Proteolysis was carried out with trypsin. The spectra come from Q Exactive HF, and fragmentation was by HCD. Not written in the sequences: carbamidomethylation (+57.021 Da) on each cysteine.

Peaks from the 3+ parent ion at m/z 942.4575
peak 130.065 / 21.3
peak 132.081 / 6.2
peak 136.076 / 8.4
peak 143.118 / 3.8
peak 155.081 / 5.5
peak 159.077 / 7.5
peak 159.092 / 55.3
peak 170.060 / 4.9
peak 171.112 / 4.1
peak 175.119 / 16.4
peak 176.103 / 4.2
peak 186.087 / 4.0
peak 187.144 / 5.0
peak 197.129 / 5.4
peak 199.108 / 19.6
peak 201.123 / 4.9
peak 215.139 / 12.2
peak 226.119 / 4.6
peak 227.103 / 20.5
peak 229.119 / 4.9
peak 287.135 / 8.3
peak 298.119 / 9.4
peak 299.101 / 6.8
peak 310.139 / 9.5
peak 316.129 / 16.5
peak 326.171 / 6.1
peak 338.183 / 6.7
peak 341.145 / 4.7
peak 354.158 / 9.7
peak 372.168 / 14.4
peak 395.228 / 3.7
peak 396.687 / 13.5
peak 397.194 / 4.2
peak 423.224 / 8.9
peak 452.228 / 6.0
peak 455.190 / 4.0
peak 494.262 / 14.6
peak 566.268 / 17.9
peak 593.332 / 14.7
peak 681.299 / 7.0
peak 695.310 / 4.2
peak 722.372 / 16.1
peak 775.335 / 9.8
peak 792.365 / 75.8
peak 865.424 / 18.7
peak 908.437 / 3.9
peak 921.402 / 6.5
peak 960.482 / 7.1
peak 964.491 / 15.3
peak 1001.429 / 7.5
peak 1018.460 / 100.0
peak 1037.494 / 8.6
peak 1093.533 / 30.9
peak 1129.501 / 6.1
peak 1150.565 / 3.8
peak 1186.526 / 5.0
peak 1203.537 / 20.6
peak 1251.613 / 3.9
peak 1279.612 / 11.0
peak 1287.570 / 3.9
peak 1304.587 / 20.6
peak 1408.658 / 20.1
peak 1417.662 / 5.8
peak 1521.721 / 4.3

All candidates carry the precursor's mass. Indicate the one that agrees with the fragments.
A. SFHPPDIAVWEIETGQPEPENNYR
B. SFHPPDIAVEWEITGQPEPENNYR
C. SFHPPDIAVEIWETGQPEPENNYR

The answer is SFHPPDIAVEWEITGQPEPENNYR, option B.

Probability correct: 0.99
Peak assignments: imm. Y 136.076 | int. AV-28 143.118 | int. TG 159.077 | imm. W 159.092 | int. AV 171.112 | y1 175.119 | int. GQ 186.087 | int. IT-28 187.144 | int. IT-18 197.129 | int. PE-28 199.108 | int. DI-28 201.123 | int. IT 215.139 | int. QP 226.119 | int. PE 227.103 | int. DI 229.119 | int. TGQ 287.135 | int. EW-18 298.119 | int. PPD 310.139 | int. EW 316.129 | int. PDI 326.171 | y2 338.183 | int. PEN 341.145 | b3-18 354.158 | b3 372.168 | y6^2 396.687 | int. PPDI 423.224 | y3 452.228 | int. PENN 455.190 | int. PPDIA 494.262 | b5 566.268 | int. PPDIAV 593.332 | b6 681.299 | y5 695.310 | y6-17 775.335 | y6 792.365 | b8 865.424 | y7 921.402 | b9 964.491 | y8-17 1001.429 | y8 1018.460 | b10 1093.533 | y9-17 1129.501 | y10-17 1186.526 | y10 1203.537 | a11 1251.613 | b11 1279.612 | y11-17 1287.570 | y11 1304.587 | b12 1408.658 | y12 1417.662 | b13 1521.721